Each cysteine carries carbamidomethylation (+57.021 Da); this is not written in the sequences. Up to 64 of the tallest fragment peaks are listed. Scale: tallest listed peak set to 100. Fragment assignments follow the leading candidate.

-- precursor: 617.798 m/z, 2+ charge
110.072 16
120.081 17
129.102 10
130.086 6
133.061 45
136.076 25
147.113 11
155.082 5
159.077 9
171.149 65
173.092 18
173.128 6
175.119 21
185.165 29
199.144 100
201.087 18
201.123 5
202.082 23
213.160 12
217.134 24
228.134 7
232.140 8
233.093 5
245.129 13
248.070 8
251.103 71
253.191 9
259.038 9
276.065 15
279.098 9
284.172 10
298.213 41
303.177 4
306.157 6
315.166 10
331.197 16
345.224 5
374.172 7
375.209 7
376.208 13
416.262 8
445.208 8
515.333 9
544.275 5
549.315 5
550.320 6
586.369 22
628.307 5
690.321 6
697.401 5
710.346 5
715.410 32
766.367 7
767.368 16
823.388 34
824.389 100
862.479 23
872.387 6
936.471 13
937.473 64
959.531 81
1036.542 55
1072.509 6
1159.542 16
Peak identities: 175.119 y1+ +R | 303.177 y2+ +Q | 416.262 y3+ +I | 515.333 y4+ +V | 586.369 y5+ +A | 715.410 y6+ +E | 862.479 y7+ +F | 959.531 y8+ +P | 276.065 b2+ +DC | 697.401 y6-H2O+ | 248.070 a2+ | 120.081 Imm-F
Interpretation: DCPFEAVIQR
Match probability: 99%
Competing matches: none close
Modifications: only the fixed ones | Calculated mass: 1233.5812 Da | Neutral mass: 1233.581 Da | Residues whose order the peaks leave open: D1-C2

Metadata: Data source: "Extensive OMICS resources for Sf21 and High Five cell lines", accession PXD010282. Organisms in this study: Spodoptera frugiperda and Trichoplusia ni. Recorded for this sample: strain: Sf21; material: cells; extract: tryptic peptides, high pH reversed-phase prefractionated; method: MaxQuant Andromeda peak list, HCD FTMS. The proteins had been digested by trypsin. Fragments with a clear isotope pattern were recalculated as singly charged ions.